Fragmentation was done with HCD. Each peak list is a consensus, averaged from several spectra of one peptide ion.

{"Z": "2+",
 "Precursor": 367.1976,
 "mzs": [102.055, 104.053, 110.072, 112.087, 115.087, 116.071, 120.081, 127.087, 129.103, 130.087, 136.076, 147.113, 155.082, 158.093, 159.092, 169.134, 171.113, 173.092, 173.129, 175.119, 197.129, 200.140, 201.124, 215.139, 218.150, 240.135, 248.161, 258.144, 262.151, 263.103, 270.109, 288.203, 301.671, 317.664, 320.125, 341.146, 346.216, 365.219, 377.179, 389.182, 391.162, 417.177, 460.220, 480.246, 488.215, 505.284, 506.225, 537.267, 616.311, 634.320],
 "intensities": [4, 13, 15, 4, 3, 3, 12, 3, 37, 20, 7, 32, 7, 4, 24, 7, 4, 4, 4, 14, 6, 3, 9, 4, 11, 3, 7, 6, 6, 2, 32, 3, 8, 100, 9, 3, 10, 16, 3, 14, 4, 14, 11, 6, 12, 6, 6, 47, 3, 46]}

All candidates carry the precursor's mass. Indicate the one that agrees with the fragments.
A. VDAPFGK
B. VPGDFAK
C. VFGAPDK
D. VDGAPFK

B, peptide VPGDFAK.

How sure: confident, 99%
Fragment matches: 317.664 y(6)++, 537.267 y(5), 634.320 y(6), 129.103 y(1)-H2O, 270.109 int. PGD, 147.113 y(1), 130.087 y(1)-NH3, 365.219 y(3), 417.177 int. PGDF, 120.081 imm(F), 488.215 int. PGDFA, 218.150 y(2), 320.125 int. GDF, 201.124 y(2)-NH3, 155.082 int. PG, 169.134 a(2), 480.246 y(4), 197.129 b(2), 391.162 int. GDFA, 616.311 y(6)-H2O, 200.140 y(2)-H2O, 127.087 int. PG-CO, 263.103 int. DF